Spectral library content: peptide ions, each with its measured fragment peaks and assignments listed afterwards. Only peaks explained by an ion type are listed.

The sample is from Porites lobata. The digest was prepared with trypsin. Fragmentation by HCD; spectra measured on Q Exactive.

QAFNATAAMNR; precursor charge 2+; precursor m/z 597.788
84.045 21 immonium Q-NH3
87.056 9 immonium N
101.071 27 a1
120.081 100 immonium F
158.092 7 y1-NH3
172.108 64 a2
175.119 33 y1
182.092 62 b2-H2O
183.076 11 b2-NH3
200.103 46 b2
262.118 34 FN internal
272.135 9 y2-NH3
289.162 12 y2
329.161 13 b3-H2O
330.145 15 b3-NH3
333.155 8 AFN internal
347.171 19 b3
416.193 8 y8-NH3^2
420.202 22 y3
443.203 10 b4-H2O
444.186 16 b4-NH3
491.239 41 y4
514.242 9 b5-H2O
515.224 25 b5-NH3
562.276 62 y5
588.782 99 parent-H2O^2
663.324 81 y6
734.361 52 y7
831.379 9 y8-NH3
848.404 53 y8
995.472 60 y9
1066.503 7 y10
Est. probability: 99%

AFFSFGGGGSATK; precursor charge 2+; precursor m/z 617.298
120.081 100 immonium F
129.102 9 y1-H2O
130.086 5 y1-NH3
147.113 12 y1
159.076 4 SA internal
191.118 53 a2
207.113 10 FS-CO internal
219.113 43 b2
235.108 12 FS internal
248.160 5 y2
366.182 7 b3
391.196 4 y9^2
435.202 6 b4-H2O
520.273 4 y6
577.294 9 y7
634.315 38 y8
781.383 22 y9
850.402 3 y10-H2O
868.415 28 y10
1015.484 15 y11
Est. probability: 99%

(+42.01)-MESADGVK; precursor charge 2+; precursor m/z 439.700
72.081 57 immonium V
84.045 18 immonium E-H2O
84.081 26 immonium K-NH3
102.055 41 immonium E
104.053 59 immonium M
129.102 32 y1-H2O
130.086 24 y1-NH3
146.063 100 a1
147.113 38 y1
174.058 48 b1
244.093 6 ADG internal
303.202 33 y3
418.229 16 y4
489.267 12 y5
576.298 22 y6
687.333 10 y7-H2O
705.340 21 y7
Est. probability: 99%

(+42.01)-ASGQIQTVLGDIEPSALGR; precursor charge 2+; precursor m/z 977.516
145.061 4 SG internal
175.119 8 y1
186.087 5 GQ internal
201.087 12 b2
230.113 4 a3
232.140 27 y2
240.098 11 b3-H2O
242.150 5 QI internal
258.108 12 b3
273.119 53 SGQ internal
311.171 3 QTV-H2O internal
325.187 6 IQT-H2O internal
329.182 2 QTV internal
343.197 4 IQT internal
345.224 11 y3
368.156 15 b4-H2O
386.167 54 b4
386.202 7 SGQI internal
416.261 4 y4
442.266 3 IQTV internal
471.257 4 a5
481.240 3 b5-H2O
499.251 59 b5
503.294 3 y5
583.318 4 y6-NH3
600.346 100 y6
627.306 4 b6
710.346 47 b7-H2O
728.355 18 b7
729.391 34 y7
809.414 41 b8-H2O
842.472 27 y8
922.502 3 b9-H2O
940.515 3 b9
957.500 18 y9
1014.520 83 y10
1109.591 2 y11-H2O
1127.605 86 y11
1226.673 20 y12
1327.722 24 y13
1437.769 5 y14-H2O
1438.760 10 y14-NH3
1455.780 18 y14
1568.858 6 y15
Est. probability: 99%